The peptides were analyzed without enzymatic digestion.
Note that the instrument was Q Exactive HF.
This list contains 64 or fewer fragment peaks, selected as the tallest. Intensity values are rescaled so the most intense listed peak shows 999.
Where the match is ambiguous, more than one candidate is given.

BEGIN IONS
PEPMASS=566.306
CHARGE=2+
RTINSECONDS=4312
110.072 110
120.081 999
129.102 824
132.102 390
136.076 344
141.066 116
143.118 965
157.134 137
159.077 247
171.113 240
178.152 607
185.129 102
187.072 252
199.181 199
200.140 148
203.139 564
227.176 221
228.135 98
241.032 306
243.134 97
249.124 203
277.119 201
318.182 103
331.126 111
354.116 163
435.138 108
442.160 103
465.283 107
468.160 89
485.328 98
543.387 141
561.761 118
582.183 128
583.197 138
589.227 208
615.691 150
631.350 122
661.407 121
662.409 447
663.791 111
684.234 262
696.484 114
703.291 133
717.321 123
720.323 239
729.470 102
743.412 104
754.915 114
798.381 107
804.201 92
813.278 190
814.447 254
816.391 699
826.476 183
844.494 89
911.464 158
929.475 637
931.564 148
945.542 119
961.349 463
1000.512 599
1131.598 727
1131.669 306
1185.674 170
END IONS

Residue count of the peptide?
Number of residues: 10.

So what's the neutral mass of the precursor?
1130.597 Da, obtained as 2 × (m/z − 1.00728).

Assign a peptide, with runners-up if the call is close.
GETDWKVIAI
Chance of being right: 99%

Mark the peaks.
y1 132.10
y2 203.14
y5 543.39
y6 729.47
y7 844.49
y8 945.54
b2 187.07
b5 589.23
b6 717.32
b7 816.39
b8 929.48
b9 1000.51
y2-H2O 185.13
b7-H2O 798.38
b8-H2O 911.46
a2 159.08

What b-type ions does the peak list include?
b2, b5, b6, b7, b8 and b9.

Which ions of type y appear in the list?
y1, y2, y5, y6, y7 and y8.

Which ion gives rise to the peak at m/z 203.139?
The peak at m/z 203.139 belongs to y2, i.e. the last 2 residues (AI), charge 1+.